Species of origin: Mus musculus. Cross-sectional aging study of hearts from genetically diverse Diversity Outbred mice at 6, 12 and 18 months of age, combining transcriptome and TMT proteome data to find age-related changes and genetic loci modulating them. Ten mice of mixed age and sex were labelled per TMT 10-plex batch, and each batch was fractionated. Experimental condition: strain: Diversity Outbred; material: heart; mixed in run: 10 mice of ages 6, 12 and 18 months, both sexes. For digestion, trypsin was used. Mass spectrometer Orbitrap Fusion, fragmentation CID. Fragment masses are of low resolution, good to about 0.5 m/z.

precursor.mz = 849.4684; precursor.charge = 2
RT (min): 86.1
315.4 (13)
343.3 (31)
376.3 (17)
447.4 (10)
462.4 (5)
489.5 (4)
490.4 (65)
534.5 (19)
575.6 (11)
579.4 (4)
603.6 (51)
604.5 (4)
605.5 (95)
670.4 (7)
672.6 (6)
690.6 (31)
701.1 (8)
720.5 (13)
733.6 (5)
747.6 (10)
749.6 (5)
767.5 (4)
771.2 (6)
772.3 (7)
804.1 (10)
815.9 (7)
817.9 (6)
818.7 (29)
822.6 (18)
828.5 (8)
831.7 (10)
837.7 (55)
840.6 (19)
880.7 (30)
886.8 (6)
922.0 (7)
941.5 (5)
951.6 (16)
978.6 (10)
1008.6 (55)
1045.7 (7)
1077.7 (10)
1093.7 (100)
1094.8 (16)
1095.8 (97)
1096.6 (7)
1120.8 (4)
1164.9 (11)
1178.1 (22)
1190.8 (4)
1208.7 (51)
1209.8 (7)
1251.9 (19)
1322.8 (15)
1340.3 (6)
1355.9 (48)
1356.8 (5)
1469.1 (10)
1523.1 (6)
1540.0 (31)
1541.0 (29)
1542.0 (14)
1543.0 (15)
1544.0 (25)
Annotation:
376.3	y1 +K[TMT6plex]
447.4	y2 +A
534.5	y3 +S
605.5	y4 +A
720.5	y5 +D
880.7	y6 +C[Carbamidomethyl]
951.6	y7 +A
1008.6	y8 +G
1095.8	y9 +S
1208.7	y10 +I
1355.9	y11 +F
343.3	b1 +[TMT6plex]-L
490.4	b2 +F
603.6	b3 +I
690.6	b4 +S
747.6	b5 +G
818.7	b6 +A
978.6	b7 +C[Carbamidomethyl]
1093.7	b8 +D
1251.9	b10 +AS
1322.8	b11 +A
1077.7	y9-H2O
1190.8	y10-H2O
672.6	b4-H2O
315.4	a1
462.4	a2
575.6	a3
840.6	prec-H2O++
604.5	b3 M+1
1094.8	b8 M+1
1096.6	y9 M+1
1209.8	y10 M+1
1356.8	y11 M+1
Hits:
1. [TMT6plex]-LFISGAC[Carbamidomethyl]DASAK[TMT6plex] - very high
Mods: a TMT 6/10/11-plex tag on the N-terminus, carbamidomethylation on C7 and a TMT 6/10/11-plex tag on K12
Theoretical neutral mass: 1696.9224 Da
Error: -0.1 ppm
Explained intensity: 72%
Backbone bonds with an ion: 11 of 11
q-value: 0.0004
Protein match: Guanine nucleotide-binding protein G(I)/G(S)/G(T) subunit beta-3 (Gnb3, Q61011)
Residues: 198-209
Precursor neutral mass: 1696.922 Da
Order not fixed by the main ion series: none